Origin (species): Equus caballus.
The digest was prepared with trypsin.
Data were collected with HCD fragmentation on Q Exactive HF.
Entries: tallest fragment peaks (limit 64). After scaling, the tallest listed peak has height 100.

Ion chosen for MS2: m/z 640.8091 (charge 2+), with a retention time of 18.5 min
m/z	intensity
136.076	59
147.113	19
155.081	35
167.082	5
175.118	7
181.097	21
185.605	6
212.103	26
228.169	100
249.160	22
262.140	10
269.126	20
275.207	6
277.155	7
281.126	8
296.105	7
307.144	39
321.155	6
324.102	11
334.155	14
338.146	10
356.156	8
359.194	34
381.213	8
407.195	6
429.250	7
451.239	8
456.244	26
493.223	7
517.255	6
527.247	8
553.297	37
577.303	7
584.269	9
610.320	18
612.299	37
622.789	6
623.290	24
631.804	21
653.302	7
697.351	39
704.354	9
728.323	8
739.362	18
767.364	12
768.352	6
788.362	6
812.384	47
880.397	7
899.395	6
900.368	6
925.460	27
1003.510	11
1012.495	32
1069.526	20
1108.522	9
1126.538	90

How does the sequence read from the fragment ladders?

Precursor neutral mass is 1279.604 Da (m/z 640.8091, charge state 2+).

Reading the y ions from the C-terminus, with water plus a proton (19.018) as the start:
y1 147.113: +128.095 = K
y2 262.140: +115.027 = D
y3 359.194: +97.054 = P
y4 456.244: +97.050 = P
y5 553.297: +97.053 = P
y6 610.320: +57.023 = G
y7 697.351: +87.031 = S
y8 812.384: +115.033 = D
y9 925.460: +113.076 = L/I
y10 1012.495: +87.035 = S
y11 1069.526: +57.031 = G
y12 1126.538: +57.012 = G
The gap from the last y ion to the whole peptide (MH+) is 154.07, which corresponds to a gap that fits G + P (order open)

The b-ion series, read from the N-terminus, with a start of 1.007 (one proton):
b2 155.081: +154.074 = a gap that fits G + P (order open)
b3 212.103: +57.022 = G
b4 269.126: +57.023 = G
b5 356.156: +87.030 = S
b7 584.269: +228.113 = a gap that fits D + L/I, or E + V, or M + P (order open)
b9 728.323: +144.054 = a gap that fits G + S (order open)

Combined: (154.074 Da)GGSLDSGPPPDK. These steps give only the mass of each gap. Mass does not tell L from I, so L stands for either.

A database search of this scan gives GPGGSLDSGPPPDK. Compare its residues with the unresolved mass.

The gap of 154.074 is GP, calculated 154.074.
Calculated mass 1279.604 Da; observed 1279.604 Da.

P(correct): 99%
Annotation:
- 147.113: y1
- 155.081: b2
- 212.103: b3
- 262.140: y2
- 269.126: b4
- 338.146: b5-H2O
- 356.156: b5
- 359.194: y3
- 407.195: int. PPPD
- 456.244: y4
- 527.247: int. PGGSLD
- 553.297: y5
- 584.269: b7
- 610.320: y6
- 612.299: y13²⁺
- 631.804: precursor-H2O²⁺
- 697.351: y7
- 728.323: b9
- 812.384: y8
- 925.460: y9
- 1012.495: y10
- 1069.526: y11
- 1108.522: y12-H2O
- 1126.538: y12